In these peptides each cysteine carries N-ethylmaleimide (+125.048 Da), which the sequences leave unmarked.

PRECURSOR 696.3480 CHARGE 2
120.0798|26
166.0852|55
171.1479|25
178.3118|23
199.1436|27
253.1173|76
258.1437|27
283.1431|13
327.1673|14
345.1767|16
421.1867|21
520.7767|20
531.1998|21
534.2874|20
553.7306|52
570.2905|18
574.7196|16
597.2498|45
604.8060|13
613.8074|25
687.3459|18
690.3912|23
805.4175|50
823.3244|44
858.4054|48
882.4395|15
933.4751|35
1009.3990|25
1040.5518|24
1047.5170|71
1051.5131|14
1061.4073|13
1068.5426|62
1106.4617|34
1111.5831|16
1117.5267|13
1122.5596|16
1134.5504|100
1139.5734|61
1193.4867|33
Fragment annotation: 166.0852 [y1], 253.1173 [y2], 534.2874 [y5], 690.3912 [y6], 805.4175 [y7], 933.4751 [y8], 1047.5170 [y9], 1134.5504 [y10], 258.1437 [b3], 345.1767 [b4], 858.4054 [b8], 1068.5426 [b10], 1139.5734 [b11], 570.2905 [b11++], 613.8074 [b12++], 1117.5267 [y10-NH3], 327.1673 [b4-H2O], 1051.5131 [b10-NH3], 1122.5596 [b11-NH3], 604.8060 [b12-H2O++], 1111.5831 [a11], 687.3459 [parent-H2O++], 120.0798 [Imm-F]
Sequence: SGLSNQDRPIASF
Posterior probability: 99%
Lower-ranked matches: none close
Mods: none | Formula: C59H94N18O21 | Backbone bonds with an ion: 9 of 12 | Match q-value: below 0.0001

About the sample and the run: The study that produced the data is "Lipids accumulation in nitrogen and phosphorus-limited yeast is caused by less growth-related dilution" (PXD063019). Species in the dataset: Yarrowia lipolytica and Rhodotorula toruloides. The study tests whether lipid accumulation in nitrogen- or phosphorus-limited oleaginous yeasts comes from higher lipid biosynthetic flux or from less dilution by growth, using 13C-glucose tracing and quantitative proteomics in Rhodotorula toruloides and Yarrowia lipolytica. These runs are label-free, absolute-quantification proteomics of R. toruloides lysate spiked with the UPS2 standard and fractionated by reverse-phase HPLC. The sample: strain: IFO0880; material: cells; method: label-free data-dependent acquisition, Orbitrap Fusion Lumos. enzyme=trypsin. Frag. method: HCD.